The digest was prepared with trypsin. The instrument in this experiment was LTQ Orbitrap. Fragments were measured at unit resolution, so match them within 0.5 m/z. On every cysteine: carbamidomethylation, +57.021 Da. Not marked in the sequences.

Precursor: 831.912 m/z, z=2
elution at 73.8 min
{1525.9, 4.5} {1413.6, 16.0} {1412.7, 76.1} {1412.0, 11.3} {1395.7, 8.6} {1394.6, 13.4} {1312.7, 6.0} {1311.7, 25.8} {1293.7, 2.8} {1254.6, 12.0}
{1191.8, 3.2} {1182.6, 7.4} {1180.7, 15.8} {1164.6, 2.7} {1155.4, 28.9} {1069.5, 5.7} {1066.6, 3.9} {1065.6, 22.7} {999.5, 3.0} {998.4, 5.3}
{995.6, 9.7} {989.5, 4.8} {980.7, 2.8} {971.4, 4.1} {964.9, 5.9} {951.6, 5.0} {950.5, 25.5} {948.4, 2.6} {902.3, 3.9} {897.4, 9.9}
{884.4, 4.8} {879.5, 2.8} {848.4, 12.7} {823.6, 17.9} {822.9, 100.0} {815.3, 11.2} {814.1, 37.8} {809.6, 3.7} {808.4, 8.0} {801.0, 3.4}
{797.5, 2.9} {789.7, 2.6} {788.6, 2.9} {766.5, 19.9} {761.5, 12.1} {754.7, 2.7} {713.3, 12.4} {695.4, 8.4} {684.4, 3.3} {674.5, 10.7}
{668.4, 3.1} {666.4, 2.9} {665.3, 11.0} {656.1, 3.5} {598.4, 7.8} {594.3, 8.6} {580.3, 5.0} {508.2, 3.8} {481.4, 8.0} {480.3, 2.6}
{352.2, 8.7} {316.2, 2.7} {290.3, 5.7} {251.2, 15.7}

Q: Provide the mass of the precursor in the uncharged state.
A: In daltons, 1661.809, from (m/z − 1.00728) × 2.

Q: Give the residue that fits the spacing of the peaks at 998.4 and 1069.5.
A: Difference 71.1, in line with alanine (A) (residue mass 71.0).

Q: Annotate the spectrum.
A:
ion	m/z
y4	481.4
y5 +L	594.3
y6 +A	665.3
y7 +T	766.5
y9 +LA	950.5
y10 +D	1065.6
y11 +D	1180.7
y13 +TM	1412.7
b2 +HL	251.2
b5 +TMD	598.4
b6 +D	713.3
b8 +LA	897.4
b9 +T	998.4
b10 +A	1069.5
b11 +L	1182.6
y13-H2O	1394.6
b5-H2O	580.3
b6-H2O	695.4
b7-H2O	808.4
b8-H2O	879.5
b11-H2O	1164.6
y3 or b3	352.2
y12 or b12	1311.7
prec-H2O(2+)	822.9
y6 M+1	666.4
b7-H2O M+1	809.6
y9 M+1	951.6
b9 M+1	999.5
y10 M+1	1066.6
y13 M+1	1413.6

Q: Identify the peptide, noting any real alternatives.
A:
#1 HLTMDDLATALEGNR[Label:13C(6)]	0.99

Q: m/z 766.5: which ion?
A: The peak at m/z 766.5 is y7: the last 7 residues (TALEGNR), charge 1+.

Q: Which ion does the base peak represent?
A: The ion observed at m/z 822.9 is prec-H2O(2+). It represents the whole peptide after loss of water.

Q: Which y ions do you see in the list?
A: y4, y5, y6, y7, y9, y10, y11 and y13.

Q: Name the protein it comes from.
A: Branched-chain-amino-acid aminotransferase, cytosolic (Bcat1, P24288), residues 310 to 324.